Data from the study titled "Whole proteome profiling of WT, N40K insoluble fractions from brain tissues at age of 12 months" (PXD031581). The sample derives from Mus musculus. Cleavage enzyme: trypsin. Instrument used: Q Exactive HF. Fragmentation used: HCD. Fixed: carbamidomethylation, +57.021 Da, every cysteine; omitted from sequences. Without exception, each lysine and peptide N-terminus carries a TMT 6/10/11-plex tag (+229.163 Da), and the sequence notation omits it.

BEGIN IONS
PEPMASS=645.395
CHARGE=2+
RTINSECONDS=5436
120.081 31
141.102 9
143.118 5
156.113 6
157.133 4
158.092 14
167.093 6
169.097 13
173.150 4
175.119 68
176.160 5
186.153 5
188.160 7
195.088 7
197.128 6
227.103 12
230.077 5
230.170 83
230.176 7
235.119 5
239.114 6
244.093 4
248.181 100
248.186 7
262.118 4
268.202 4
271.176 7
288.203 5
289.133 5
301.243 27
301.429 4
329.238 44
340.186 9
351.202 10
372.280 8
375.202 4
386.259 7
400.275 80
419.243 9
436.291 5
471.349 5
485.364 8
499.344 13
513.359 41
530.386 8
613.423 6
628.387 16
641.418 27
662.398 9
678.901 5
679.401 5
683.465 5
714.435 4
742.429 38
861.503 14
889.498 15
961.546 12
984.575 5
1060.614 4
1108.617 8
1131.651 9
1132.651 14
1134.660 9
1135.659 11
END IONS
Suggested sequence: VGLENFLLR
Estimated confidence: 0.99
Backbone bonds with an ion: 8 of 8
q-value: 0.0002
Measured neutral mass: 1288.775 Da
Residues whose order the peaks leave open: none
Interpreted peaks:
230.170 intact tag
175.119 y1
329.238 b1
742.429 b5
120.081 immonium F
301.243 a1
628.387 b4
889.498 b6
158.092 y1-17
861.503 a6
499.344 b3
961.546 y8
662.398 y5
386.259 b2
271.176 y2-17
471.349 a3
984.575 b7-18
288.203 y2
375.202 NFL internal
714.435 a5